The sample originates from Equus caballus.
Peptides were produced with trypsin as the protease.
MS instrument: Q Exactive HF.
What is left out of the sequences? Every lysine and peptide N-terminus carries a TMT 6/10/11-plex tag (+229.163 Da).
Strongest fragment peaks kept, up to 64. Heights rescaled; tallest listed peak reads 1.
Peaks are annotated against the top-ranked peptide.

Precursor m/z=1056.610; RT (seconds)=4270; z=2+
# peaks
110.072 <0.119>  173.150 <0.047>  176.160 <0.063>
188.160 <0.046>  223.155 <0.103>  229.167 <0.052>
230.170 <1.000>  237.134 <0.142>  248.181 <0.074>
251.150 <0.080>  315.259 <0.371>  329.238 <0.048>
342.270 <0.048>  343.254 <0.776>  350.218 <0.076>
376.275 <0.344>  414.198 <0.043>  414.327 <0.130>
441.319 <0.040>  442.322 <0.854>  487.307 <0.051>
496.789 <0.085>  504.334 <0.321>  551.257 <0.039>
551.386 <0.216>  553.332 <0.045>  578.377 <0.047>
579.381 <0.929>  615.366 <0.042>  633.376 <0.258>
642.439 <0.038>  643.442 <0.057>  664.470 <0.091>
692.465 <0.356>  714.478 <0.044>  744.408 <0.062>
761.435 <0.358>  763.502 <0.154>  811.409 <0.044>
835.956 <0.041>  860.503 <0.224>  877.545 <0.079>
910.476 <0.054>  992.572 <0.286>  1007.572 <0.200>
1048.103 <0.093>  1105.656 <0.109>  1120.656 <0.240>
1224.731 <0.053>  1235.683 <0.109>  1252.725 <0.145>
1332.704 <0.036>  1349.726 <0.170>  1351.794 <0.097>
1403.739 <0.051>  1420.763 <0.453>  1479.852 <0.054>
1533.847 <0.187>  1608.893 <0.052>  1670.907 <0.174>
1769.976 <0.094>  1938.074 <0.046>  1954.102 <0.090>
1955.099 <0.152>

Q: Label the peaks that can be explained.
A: 376.275 = y1 | 504.334 = y2 | 633.376 = y3 | 761.435 = y4 | 860.503 = y5 | 1007.572 = y6 | 1120.656 = y7 | 1235.683 = y8 | 1349.726 = y9 | 1420.763 = y10 | 1533.847 = y11 | 1670.907 = y12 | 835.956 = y12++ | 1769.976 = y13 | 343.254 = b1 | 442.322 = b2 | 579.381 = b3 | 692.465 = b4 | 763.502 = b5 | 877.545 = b6 | 992.572 = b7 | 496.789 = b7++ | 1105.656 = b8 | 553.332 = b8++ | 1252.725 = b9 | 1351.794 = b10 | 1479.852 = b11 | 1608.893 = b12 | 487.307 = y2-NH3 | 615.366 = y3-H2O | 744.408 = y4-NH3 | 1332.704 = y9-NH3 | 1403.739 = y10-NH3 | 315.259 = a1 | 414.327 = a2 | 551.386 = a3 | 664.470 = a4 | 1224.731 = a9 | 1048.103 = precursor-NH3++ | 223.155 = internal HI-CO | 237.134 = internal VH | 251.150 = internal HI | 350.218 = internal VHI | 414.198 = internal IAND | 110.072 = immonium H | 230.170 = tag ion

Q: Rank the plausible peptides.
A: {"IVHIANDLFVQEQK": 0.99}

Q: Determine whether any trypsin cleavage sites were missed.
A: No site was missed.

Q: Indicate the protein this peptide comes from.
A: Phosphorylase b kinase regulatory subunit (PHKA1, A0A3Q2IC82), residues 1154 to 1167 (other genes whose proteins hold it: 1).